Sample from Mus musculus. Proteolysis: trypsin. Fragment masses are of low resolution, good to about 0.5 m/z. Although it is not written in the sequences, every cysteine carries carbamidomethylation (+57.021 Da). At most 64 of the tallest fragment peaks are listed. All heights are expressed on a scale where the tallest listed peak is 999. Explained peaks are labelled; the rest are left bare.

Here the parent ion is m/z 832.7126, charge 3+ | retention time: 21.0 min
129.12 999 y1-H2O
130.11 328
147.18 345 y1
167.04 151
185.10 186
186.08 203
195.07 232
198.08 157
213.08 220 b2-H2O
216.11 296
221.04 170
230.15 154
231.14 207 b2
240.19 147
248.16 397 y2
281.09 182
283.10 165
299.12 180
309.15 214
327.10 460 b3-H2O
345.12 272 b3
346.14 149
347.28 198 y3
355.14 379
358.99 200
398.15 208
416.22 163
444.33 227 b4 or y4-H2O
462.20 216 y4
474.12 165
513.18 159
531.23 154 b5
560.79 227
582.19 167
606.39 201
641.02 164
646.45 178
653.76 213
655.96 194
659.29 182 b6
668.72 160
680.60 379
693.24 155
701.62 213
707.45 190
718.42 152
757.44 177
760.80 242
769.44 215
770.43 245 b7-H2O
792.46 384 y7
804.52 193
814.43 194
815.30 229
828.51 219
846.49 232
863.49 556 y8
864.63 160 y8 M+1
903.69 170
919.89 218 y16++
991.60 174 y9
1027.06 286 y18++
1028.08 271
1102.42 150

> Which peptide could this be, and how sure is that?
{"ETNVSKEDTDQEEKASNEDVTK": 0.99}

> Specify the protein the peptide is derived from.
PC4 and SFRS1-interacting protein (Psip1, Q99JF8), residues 114 to 135.